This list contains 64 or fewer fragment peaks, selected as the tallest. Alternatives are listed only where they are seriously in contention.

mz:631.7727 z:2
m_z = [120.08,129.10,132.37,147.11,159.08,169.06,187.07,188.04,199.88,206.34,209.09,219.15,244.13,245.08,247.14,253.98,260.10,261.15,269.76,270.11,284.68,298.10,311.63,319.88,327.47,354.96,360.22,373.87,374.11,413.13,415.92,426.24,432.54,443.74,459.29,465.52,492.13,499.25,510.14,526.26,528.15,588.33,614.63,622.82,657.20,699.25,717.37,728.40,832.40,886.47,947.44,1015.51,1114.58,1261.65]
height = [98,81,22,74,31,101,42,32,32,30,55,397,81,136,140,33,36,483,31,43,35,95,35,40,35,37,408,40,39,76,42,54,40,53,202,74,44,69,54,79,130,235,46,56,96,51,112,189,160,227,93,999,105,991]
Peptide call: EGEDDEEVVNK (very strong, 99%)
Mods: none
Backbone bonds with an ion: 8 of 10
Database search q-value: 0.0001
Assigned peaks: 147.11 y1, 261.15 y2, 360.22 y3, 459.29 y4, 588.33 y5, 717.37 y6, 832.40 y7, 187.07 b2, 129.10 y1-H2O, 244.13 y2-NH3, 169.06 b2-H2O, 298.10 b3-H2O, 413.13 b4-H2O, 528.15 b5-H2O, 657.20 b6-H2O, 159.08 a2, 374.11 int DEE

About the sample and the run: Sample species: Arabidopsis thaliana. Sample conditions: strain: Col-0; extract: anti-YFP co-immunoprecipitate. Enzyme used for proteolysis: trypsin. MS instrument: Q Exactive. Where isotope peaks gave a fragment's charge, it was converted to its singly charged m/z.